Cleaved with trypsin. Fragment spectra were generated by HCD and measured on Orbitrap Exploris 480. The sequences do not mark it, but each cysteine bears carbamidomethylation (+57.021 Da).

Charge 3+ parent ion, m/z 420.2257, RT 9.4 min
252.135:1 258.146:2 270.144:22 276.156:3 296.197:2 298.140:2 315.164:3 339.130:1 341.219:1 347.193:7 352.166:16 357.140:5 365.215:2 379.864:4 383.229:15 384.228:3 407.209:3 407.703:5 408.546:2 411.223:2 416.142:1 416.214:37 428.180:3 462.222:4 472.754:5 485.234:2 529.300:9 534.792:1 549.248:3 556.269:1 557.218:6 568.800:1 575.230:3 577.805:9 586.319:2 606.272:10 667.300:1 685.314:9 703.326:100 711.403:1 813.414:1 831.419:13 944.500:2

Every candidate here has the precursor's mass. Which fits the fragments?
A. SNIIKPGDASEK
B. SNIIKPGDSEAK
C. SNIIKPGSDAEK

The answer is C.

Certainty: 0.99
Annotated peaks:
y2-H2O 258.146
y2 276.156
b3-NH3 298.140
b3 315.164
int. NII 341.219
y3 347.193
y7++ 352.166
int. PGSD 357.140
y8-H2O++ 407.209
y8-NH3++ 407.703
b4-NH3 411.223
y8++ 416.214
int. PGSDA 428.180
y4 462.222
y9++ 472.754
y10++ 529.300
y5 549.248
int. PGSDAE 557.218
y11-NH3++ 577.805
y11++ 586.319
y6 606.272
y7-H2O 685.314
y7 703.326
y8-H2O 813.414
y8 831.419
y9 944.500